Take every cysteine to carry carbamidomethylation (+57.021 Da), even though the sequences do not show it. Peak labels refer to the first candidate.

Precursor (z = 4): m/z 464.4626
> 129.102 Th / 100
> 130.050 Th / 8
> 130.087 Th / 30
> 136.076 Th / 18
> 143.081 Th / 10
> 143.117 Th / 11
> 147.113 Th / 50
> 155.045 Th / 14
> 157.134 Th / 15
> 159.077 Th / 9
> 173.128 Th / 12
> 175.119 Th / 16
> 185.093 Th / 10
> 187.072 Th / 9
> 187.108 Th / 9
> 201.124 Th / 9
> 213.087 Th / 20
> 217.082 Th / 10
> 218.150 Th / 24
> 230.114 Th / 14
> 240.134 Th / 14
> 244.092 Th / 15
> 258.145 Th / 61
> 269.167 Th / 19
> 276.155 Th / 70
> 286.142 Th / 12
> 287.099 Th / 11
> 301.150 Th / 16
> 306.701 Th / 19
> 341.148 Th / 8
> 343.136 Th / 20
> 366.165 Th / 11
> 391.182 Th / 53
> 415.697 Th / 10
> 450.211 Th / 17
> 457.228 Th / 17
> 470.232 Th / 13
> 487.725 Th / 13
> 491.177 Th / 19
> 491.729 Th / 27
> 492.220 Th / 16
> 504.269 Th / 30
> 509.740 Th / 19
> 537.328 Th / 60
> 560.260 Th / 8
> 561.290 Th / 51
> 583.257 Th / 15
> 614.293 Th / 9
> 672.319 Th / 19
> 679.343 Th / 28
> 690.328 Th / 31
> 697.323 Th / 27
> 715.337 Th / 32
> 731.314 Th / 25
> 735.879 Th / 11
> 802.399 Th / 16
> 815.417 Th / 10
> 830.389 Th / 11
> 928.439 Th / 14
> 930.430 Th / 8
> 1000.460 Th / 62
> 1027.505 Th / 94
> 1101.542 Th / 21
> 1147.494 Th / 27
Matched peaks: y1-H2O at 129.102, y1-NH3 at 130.087, y1 at 147.113, b2-NH3 at 155.045, internal EG-CO at 159.077, internal EG at 187.072, internal VS at 187.108, y2-H2O at 258.145, y2 at 276.155, internal GID at 286.142, b3 at 287.099, b7^2 at 366.165, y3 at 391.182, b8^2 at 415.697, b9-H2O^2 at 450.211, y4 at 504.269, b10^2 at 509.740, y5 at 561.290, b11^2 at 583.257, y6-H2O at 672.319, y6 at 690.328, b7 at 731.314, a8 at 802.399, b8 at 830.389, b10-H2O at 1000.460, b11-H2O at 1147.494
Candidate sequences:
1. GNDVHAHVSTM(ox)EGIDEK (near certain)
Molecular formula: C75H119N23O30S; Monoisotopic mass: 1853.8214 Da; Share of listed intensity explained: 52%; Bond coverage: 10 of 16; Protein: Fatty acid synthase subunit beta (SMACR_00840, A0A8S8ZKQ6); Position in protein: 116-132; Organism: Sordaria macrospora; Observed mass: 1853.821 Da

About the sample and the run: In terms of species, the sample is from Sordaria macrospora. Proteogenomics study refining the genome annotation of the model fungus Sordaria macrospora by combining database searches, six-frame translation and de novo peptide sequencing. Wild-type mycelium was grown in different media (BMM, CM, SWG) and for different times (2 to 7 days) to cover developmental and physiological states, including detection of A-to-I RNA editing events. Protease used: trypsin.